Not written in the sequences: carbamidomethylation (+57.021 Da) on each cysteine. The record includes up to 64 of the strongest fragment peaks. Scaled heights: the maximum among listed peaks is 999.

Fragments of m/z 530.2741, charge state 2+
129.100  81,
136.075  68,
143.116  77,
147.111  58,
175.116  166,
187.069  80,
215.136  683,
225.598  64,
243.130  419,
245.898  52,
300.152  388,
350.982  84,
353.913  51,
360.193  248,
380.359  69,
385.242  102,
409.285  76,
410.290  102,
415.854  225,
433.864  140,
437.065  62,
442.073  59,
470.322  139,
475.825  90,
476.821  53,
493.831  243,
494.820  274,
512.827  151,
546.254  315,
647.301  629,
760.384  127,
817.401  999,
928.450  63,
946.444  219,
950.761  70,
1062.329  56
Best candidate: LEGLTGEGQR, very high
Modifications: none | Formula: C43H74N14O17 | Monoisotopic mass: 1058.5356 Da | Explained intensity: 63% | Bonds covered: 7 of 9 | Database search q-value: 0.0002 | Neutral mass: 1058.534 Da
Interpreted peaks:
175.116 y1
187.069 EG internal
215.136 a2
243.130 b2
300.152 b3
360.193 y3
546.254 y5
647.301 y6
760.384 y7
817.401 y8
946.444 y9

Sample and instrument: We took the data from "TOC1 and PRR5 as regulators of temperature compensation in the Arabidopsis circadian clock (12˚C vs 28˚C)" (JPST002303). The sample was obtained from Arabidopsis thaliana. The protease used was trypsin. The spectra come from Orbitrap Exploris 480, and fragmentation was by HCD.